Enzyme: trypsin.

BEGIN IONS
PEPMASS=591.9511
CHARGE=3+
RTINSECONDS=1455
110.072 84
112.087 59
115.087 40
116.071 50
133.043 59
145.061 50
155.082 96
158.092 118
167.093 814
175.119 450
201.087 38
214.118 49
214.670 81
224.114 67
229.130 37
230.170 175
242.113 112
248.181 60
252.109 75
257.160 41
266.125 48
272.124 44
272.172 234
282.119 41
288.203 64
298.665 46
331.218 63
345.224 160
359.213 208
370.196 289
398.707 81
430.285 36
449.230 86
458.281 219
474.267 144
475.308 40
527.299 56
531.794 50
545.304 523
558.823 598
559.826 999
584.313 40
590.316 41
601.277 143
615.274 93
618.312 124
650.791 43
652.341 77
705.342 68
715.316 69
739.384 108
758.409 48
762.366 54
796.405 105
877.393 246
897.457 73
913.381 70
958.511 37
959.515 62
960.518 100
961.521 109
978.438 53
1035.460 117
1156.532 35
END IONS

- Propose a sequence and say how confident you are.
  #1 [TMT6plex]-EVC[Carbamidomethyl]SGDTGH[Carbamidomethyl]AEAVR | fairly confident, 90%

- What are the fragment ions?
  110.072 -> imm. H, 112.087 -> imm. R-NH3, 133.043 -> imm. C(cam), 145.061 -> int(SG), 158.092 -> y1-NH3, 175.119 -> y1, 201.087 -> int(AE), 224.114 -> int(GH[Carbamidomethyl]-CO), 230.170 -> whole tag, 252.109 -> int(GH[Carbamidomethyl]), 257.160 -> y2-NH3, 266.125 -> int(H[Carbamidomethyl]A), 272.124 -> int(AEA), 331.218 -> a1, 345.224 -> y3, 359.213 -> b1, 370.196 -> y6²⁺, 398.707 -> y7²⁺, 430.285 -> a2, 449.230 -> y8²⁺, 458.281 -> b2, 474.267 -> y4, 545.304 -> y5, 590.316 -> a3, 615.274 -> b9²⁺, 618.312 -> b3, 650.791 -> b10²⁺, 705.342 -> b4, 715.316 -> b11²⁺, 739.384 -> y6, 762.366 -> b5, 796.405 -> y7, 877.393 -> b6, 897.457 -> y8, 978.438 -> b7, 1035.460 -> b8, 1156.532 -> y11

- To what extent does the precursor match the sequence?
  Using the theoretical m/z of 591.9511, one obtains an error of 0.0 ppm.